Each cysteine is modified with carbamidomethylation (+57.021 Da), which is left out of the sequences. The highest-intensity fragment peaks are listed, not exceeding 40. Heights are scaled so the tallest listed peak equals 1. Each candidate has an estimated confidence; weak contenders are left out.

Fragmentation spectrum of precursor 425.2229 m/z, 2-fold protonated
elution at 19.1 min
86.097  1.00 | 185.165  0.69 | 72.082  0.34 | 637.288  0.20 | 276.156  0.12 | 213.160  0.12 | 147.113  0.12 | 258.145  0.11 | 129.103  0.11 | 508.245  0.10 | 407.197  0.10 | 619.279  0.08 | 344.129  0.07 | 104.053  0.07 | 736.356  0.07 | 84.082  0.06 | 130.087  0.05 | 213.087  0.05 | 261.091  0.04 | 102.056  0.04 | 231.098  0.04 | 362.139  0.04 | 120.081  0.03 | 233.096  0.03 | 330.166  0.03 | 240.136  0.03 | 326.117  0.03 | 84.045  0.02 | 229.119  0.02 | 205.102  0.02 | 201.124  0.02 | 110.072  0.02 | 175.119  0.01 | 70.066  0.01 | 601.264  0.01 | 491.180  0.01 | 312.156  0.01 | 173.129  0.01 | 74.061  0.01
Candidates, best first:
1) LVETMEK: 0.99
Modified residues: none
Formula: C36H64N8O13S
Error: -0.1 ppm
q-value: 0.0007
From protein: NADH-ubiquinone oxidoreductase 29.9 kDa subunit (FUG_LOCUS511940, A0A2H3H8F2)
Protein positions: 207-213
Species: Gibberella zeae
Neutral mass: 848.431 Da
Fragment ions: imm(V) = 72.082, imm(T) = 74.061, imm(E-H2O) = 84.045, imm(K-NH3) = 84.082, imm(L/I) = 86.097, imm(E) = 102.056, imm(M) = 104.053, y1-H2O+ = 129.103, y1-NH3+ = 130.087, y1+ = 147.113, a2+ = 185.165, VE-CO internal = 201.124, TM-CO internal = 205.102, ET-H2O internal = 213.087, b2+ = 213.160, VE internal = 229.119, ET internal = 231.098, TM internal = 233.096, y2-H2O+ = 258.145, ME internal = 261.091, y2+ = 276.156, VET-H2O internal = 312.156, VET internal = 330.166, ETM-H2O internal = 344.129, ETM internal = 362.139, y3+ = 407.197, ETME internal = 491.180, y4+ = 508.245, y5-H2O+ = 619.279, y5+ = 637.288, y6+ = 736.356

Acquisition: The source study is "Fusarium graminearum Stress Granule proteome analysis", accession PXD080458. This one is from Fusarium graminearum. Conditions of this sample: extract: stress granule-enriched fraction. enzyme=trypsin. Spectra were acquired on Q Exactive.